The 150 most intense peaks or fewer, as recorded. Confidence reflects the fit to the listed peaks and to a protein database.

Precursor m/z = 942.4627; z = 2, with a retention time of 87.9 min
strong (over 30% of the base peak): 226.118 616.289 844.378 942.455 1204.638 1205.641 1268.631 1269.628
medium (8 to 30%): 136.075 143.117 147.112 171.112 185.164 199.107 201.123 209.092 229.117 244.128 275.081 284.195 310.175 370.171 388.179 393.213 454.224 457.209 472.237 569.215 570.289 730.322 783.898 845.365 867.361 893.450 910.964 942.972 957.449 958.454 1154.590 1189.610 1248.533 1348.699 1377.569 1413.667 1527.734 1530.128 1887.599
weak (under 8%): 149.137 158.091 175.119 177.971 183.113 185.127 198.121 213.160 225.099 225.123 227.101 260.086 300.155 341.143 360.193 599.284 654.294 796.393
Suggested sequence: IDKDGSPTLLNC(cam)LM(ox)YK
Estimated confidence: 0.99
Mods: carbamidomethylation on C12 and oxidation on M14
Theoretical neutral mass: 1882.9169 Da
Error: -3.2 ppm
Intensity explained: 54%
Bond coverage: 9 of 15
Protein: Dolichyl-diphosphooligosaccharide--protein glycosyltransferase subunit STT3A (MEDL_68495, A0A8S3VH14)
Location: 1024-1039
Measured neutral mass: 1882.911 Da
Order taken from the database: I1-D2, K3-D4, G5-S6, P7-L9, L10-N11
Annotation: 136.075 -> immonium Y; 147.112 -> y1; 201.123 -> a2; 229.117 -> b2; 260.086 -> internal-DGS; 310.175 -> y2; 388.179 -> internal-KDGS; 393.213 -> y3-CH4SO; 454.224 -> b4-H2O; 457.209 -> y3; 472.237 -> b4; 570.289 -> y4; 616.289 -> b6; 730.322 -> y5; 893.450 -> y7-CH4SO; 942.455 -> precursor++; 957.449 -> y7; 958.454 -> y7 13C; 1154.590 -> b11; 1204.638 -> y10-CH4SO; 1205.641 -> y10-CH4SO 13C; 1268.631 -> y10; 1269.628 -> y10 13C

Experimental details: Sample origin: Mytilus edulis. Sample conditions: material: digestive gland mitochondria; extract: phosphoprotein enrichment; treatment: normoxic control. Digestion enzyme: trypsin. The data come from Q Exactive.